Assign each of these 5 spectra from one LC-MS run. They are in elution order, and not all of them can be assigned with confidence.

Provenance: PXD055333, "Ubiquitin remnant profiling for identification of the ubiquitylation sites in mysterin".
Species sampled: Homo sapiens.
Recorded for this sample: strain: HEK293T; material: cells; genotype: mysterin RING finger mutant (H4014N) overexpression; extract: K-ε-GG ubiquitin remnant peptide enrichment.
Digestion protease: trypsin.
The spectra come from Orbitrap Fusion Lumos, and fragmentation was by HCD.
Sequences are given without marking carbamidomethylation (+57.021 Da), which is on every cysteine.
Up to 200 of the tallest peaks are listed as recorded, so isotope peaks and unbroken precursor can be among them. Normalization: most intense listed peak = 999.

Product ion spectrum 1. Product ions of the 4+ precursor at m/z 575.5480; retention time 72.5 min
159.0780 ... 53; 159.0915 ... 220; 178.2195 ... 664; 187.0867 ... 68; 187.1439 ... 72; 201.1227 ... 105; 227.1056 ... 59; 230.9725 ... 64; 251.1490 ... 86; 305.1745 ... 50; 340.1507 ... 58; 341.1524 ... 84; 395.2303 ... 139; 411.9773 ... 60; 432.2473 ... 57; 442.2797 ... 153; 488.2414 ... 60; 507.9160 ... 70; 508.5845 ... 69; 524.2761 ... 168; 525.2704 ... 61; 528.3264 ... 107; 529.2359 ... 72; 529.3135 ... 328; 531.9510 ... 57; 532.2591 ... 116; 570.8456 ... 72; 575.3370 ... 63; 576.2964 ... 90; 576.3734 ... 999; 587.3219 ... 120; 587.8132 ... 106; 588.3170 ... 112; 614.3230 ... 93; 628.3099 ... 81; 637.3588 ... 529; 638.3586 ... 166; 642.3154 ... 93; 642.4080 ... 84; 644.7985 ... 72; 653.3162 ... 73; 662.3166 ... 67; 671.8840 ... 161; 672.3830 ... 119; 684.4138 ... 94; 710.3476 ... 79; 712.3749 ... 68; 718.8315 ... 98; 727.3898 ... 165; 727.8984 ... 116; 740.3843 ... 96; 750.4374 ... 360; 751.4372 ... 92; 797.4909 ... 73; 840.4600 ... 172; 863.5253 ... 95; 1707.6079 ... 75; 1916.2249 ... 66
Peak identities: 395.2303 [y3]; 524.2761 [y4]; 637.3588 [y5]; 750.4374 [y6]; 863.5253 [y7]; 340.1507 [b6²⁺]; 718.8315 [b12²⁺]; 638.3586 [y5 13C]; 751.4372 [y6 13C]
Possible sequences:
* MPNQHACK[GG]LGANILLETFK, 0.90

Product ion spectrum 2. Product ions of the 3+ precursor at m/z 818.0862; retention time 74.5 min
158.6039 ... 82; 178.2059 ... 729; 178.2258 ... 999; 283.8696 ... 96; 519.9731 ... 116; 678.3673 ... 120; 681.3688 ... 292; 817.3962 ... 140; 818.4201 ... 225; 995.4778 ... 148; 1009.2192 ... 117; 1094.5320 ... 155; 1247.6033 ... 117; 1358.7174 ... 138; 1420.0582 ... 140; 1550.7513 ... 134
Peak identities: 1358.7174 [y11]; 681.3688 [b7]; 995.4778 [b10]; 1094.5320 [b11]
Possible sequences:
* RPGAALDPGCVLAK[GG]MQLDNPSK, 0.55
* RPGAALDPGCVLAKMQLDNPSK[GG], 0.05
The fragments leave the site open.

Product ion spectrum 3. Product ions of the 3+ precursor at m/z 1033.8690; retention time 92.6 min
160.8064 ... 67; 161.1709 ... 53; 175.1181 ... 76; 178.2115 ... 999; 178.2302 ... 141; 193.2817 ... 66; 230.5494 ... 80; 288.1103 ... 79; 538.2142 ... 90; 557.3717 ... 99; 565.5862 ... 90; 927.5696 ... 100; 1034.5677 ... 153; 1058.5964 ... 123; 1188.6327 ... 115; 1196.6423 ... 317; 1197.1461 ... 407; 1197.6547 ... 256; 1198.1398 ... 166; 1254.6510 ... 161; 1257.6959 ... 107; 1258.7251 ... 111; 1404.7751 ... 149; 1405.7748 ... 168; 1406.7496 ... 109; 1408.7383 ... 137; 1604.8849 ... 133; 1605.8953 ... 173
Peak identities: 175.1181 [y1]; 557.3717 [y5]; 927.5696 [y7]; 1058.5964 [y8]; 1257.6959 [y10]; 1404.7751 [y11]; 1604.8849 [y13]; 1196.6423 [y20²⁺]; 1197.1461 [y20²⁺ 13C]; 1197.6547 [y20²⁺ 13C2]; 1405.7748 [y11 13C]; 1605.8953 [y13 13C]
Possible sequences:
* AVTGYTDPYTGQQISLFQAMQK[GG]GLIVR, 0.90

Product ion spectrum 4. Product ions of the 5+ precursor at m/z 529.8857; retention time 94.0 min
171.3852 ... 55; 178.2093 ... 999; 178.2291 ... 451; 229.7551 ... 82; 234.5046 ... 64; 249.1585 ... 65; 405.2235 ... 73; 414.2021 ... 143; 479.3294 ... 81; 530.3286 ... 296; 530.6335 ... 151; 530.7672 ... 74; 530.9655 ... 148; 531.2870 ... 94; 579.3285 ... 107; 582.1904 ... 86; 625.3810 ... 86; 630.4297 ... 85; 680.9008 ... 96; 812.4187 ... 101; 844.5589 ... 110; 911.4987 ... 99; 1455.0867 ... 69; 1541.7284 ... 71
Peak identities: 630.4297 [y4]; 844.5589 [y6]; 479.3294 [y7²⁺]; 625.3810 [y9²⁺]; 680.9008 [y10-NH3²⁺]
Possible sequences:
* YSFHDVKDYIQEYLTLLK[GG]KK, 0.30
* YSFHDVKDYIQEYLTLLKK[GG]K, 0.25
The fragments leave the site open.

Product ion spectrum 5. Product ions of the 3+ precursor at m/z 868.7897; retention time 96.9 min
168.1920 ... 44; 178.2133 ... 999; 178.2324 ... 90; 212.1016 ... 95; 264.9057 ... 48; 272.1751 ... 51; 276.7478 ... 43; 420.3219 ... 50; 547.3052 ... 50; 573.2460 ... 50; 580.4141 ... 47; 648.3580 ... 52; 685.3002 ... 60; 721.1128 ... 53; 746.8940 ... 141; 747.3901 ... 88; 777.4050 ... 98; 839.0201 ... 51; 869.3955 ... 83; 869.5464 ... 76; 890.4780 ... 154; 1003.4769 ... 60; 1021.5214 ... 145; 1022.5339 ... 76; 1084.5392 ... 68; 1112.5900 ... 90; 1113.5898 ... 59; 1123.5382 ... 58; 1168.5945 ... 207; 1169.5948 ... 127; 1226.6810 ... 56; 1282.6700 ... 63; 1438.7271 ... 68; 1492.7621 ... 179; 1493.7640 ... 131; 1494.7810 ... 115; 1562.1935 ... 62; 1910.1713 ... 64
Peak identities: 547.3052 [y5]; 648.3580 [y6]; 777.4050 [y7]; 890.4780 [y8]; 1021.5214 [y9]; 1168.5945 [y10]; 1492.7621 [y13]; 746.8940 [y13²⁺]; 1112.5900 [b9]; 747.3901 [y13²⁺ 13C]; 1022.5339 [y9 13C]; 1113.5898 [b9 13C]; 1169.5948 [y10 13C]; 1493.7640 [y13 13C]
Possible sequences:
* QNVNK[GG]LMAVPNLFMLETVDSVK, 0.90